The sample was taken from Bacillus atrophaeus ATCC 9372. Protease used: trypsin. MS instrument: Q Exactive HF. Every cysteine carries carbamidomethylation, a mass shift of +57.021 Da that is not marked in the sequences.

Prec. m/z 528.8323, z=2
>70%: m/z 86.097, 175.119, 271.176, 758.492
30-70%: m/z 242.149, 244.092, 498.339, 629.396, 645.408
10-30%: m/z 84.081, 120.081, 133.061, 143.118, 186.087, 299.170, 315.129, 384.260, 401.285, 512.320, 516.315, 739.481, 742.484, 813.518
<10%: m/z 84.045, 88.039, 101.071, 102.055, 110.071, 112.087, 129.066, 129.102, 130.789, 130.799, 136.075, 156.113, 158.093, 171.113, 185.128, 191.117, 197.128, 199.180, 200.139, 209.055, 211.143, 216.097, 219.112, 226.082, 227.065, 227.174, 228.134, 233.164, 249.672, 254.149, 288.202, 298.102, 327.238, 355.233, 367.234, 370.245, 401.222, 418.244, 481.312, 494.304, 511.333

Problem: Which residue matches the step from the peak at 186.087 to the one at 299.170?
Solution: The difference is 113.083, which corresponds to leucine or isoleucine (L/I), residue mass 113.084.

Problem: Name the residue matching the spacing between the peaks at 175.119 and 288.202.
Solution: A difference of 113.083 is observed; it matches leucine or isoleucine (L/I), residue mass 113.084.

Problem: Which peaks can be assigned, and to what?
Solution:
y1 +R	175.12
y2 +I	288.20
y3 +I	401.29
y4 +P	498.34
y5 +F	645.41
y6 +I	758.49
b2 +AG	129.07
b3 +G	186.09
b4 +I	299.17
y2-17	271.18
y3-17	384.26
y4-17	481.31
a2	101.07
a3	158.09
internal-GI-28	143.12
internal-GI	171.11
internal-II-28	199.18
internal-PI	211.14
internal-II	227.17
internal-GGI	228.13
L/I immonium	86.10
R-17 immonium	112.09
F immonium	120.08

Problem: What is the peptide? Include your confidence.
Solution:
1. AGGIIFPIIR: confident, 99%
Likely interfering peptide: DQAILDIIR (2+, m/z 528.81): b2 244.09, b3 315.13, y4 516.32, y5 629.40, y6 742.48, y7 813.52